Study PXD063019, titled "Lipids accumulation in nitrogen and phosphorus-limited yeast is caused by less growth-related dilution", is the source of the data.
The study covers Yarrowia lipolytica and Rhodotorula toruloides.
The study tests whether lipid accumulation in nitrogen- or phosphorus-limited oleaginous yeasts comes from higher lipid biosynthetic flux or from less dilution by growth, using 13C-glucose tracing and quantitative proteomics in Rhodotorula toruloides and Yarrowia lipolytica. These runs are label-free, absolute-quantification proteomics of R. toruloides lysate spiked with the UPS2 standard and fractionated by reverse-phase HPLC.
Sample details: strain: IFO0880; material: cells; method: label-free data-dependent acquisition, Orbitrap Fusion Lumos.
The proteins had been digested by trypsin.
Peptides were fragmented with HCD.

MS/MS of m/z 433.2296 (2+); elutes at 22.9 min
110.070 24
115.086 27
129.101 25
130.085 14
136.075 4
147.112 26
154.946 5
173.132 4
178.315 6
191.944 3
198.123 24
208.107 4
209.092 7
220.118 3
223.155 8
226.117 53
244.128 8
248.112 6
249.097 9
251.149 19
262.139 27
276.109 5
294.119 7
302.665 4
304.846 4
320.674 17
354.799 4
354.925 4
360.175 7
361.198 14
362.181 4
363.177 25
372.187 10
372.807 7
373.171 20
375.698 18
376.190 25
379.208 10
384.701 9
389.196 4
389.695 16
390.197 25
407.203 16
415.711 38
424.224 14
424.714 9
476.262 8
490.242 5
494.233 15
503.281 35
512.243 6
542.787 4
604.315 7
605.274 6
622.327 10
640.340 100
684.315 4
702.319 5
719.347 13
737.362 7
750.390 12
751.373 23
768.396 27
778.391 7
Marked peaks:
| m/z | ion |
|---|---|
| 147.112 | y1 +K |
| 262.139 | y2 +D |
| 390.197 | y3 +Q |
| 503.281 | y4 +L |
| 640.340 | y5 +H |
| 320.674 | y5(2+) |
| 768.396 | y6 +Q |
| 384.701 | y6(2+) |
| 226.117 | b2 +PQ |
| 363.177 | b3 +H |
| 476.262 | b4 +L |
| 604.315 | b5 +Q |
| 302.665 | b5(2+) |
| 719.347 | b6 +D |
| 360.175 | b6(2+) |
| 129.101 | y1-H2O |
| 130.085 | y1-NH3 |
| 244.128 | y2-H2O |
| 372.187 | y3-H2O |
| 373.171 | y3-NH3 |
| 622.327 | y5-H2O |
| 750.390 | y6-H2O |
| 751.373 | y6-NH3 |
| 375.698 | y6-H2O(2+) |
| 376.190 | y6-NH3(2+) |
| 208.107 | b2-H2O |
| 209.092 | b2-NH3 |
| 702.319 | b6-NH3 |
| 198.123 | a2 |
| 424.224 | p-H2O(2+) |
| 424.714 | p-NH3(2+) |
| 223.155 | int(HL-CO) |
| 251.149 | int(HL) |
| 379.208 | int(QHL) |
| 494.233 | int(HLQD) |
| 110.070 | imm H |
Sequence: PQHLQDK
Reliability: almost certain
Modified residues: none
Chemical formula: C37H60N12O12
Theoretical neutral mass: 864.4454 Da
Share of listed intensity explained: 75%
Cleavages seen: 6 of 6
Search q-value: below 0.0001
Precursor neutral mass: 864.445 Da
Order taken from the database: none